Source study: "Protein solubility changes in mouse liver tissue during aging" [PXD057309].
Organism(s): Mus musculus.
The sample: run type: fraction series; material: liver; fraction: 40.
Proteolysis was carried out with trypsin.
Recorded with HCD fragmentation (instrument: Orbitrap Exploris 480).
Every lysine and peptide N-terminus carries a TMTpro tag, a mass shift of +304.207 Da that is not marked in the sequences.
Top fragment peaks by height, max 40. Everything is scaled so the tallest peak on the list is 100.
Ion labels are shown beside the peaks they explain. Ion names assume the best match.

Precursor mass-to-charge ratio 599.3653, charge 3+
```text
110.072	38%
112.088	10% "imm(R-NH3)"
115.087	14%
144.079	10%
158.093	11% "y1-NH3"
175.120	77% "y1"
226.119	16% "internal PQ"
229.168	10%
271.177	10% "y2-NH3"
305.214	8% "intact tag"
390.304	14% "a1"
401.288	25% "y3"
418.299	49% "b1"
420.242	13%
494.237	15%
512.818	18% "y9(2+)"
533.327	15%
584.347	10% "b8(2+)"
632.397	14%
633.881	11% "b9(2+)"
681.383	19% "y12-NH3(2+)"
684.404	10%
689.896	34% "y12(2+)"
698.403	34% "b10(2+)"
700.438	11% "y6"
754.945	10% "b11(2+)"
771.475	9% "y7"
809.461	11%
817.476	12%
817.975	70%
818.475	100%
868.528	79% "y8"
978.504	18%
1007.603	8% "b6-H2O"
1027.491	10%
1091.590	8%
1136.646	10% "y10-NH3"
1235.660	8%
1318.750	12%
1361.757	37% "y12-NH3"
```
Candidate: IPQERPAAVELLR (very strong, 99%)
Mods: only the fixed ones
Formula: C74[13C]7H139N21[15N]2O22
Mass error: +5.6 ppm
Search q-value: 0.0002
Neutral mass: 1795.074 Da
Order not fixed by the main ion series: P2-E4